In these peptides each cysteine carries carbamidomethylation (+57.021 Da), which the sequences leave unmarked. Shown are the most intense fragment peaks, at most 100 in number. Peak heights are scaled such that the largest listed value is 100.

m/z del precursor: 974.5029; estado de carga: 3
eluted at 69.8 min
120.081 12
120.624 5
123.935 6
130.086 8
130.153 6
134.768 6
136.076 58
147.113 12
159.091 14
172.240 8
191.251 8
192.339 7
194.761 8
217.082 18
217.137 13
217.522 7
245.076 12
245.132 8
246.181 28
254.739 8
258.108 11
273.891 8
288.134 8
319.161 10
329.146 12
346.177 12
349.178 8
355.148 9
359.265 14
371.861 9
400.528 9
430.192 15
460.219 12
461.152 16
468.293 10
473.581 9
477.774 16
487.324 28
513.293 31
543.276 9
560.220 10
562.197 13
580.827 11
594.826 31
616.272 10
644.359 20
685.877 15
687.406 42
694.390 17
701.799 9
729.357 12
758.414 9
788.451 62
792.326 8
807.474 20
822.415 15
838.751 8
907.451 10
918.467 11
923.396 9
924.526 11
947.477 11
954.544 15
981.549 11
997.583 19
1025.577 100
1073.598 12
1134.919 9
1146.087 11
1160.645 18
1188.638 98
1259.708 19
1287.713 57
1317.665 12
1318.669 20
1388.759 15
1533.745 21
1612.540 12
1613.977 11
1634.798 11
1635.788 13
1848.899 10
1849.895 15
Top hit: TPLRPELFAYVTSEEDVWTAEQIVK
Conf.: 90%
Competing matches: TPLRPELFAYVTSEDEVWTAEQIVK (5%)
The peaks leave doubt about the order of one residue pair.
Formula: C134H205N31O42
Monoisotopic mass: 2920.4858 Da
Mass error: +0.4 ppm
Intensity explained: 70%
Cleavages seen: 16 of 24
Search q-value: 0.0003
Measured neutral mass: 2920.487 Da
Residues the ladder does not order: T1-R4, P5-E6, S13-E14, E15-D16, V17-W18, A20-E21
Interpreted peaks for the first candidate: 120.081 -> Imm-F; 130.086 -> y1-NH3; 136.076 -> Imm-Y; 147.113 -> y1; 159.091 -> Imm-W; 217.082 -> SE internal; 245.076 -> ED internal; 246.181 -> y2; 258.108 -> EQ internal; 288.134 -> WT internal; 329.146 -> AEQ internal; 359.265 -> y3; 430.192 -> TAEQ internal; 461.152 -> SEED internal; 468.293 -> b4; 477.774 -> b8(2+); 487.324 -> y4; 513.293 -> b9(2+); 594.826 -> b10(2+); 644.359 -> b11(2+); 685.877 -> b12-H2O(2+); 687.406 -> y6; 694.390 -> b6; 788.451 -> y7; 807.474 -> b7; 954.544 -> b8; 997.583 -> a9; 1025.577 -> b9; 1073.598 -> y9; 1160.645 -> a10; 1188.638 -> b10; 1259.708 -> a11; 1287.713 -> b11; 1317.665 -> y11; 1388.759 -> b12; 1533.745 -> y13; 1634.798 -> y14; 1635.788 -> y14 M+1; 1848.899 -> b16; 1849.895 -> b16 M+1

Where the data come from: Protein cleavage by trypsin. Spectra from Q Exactive.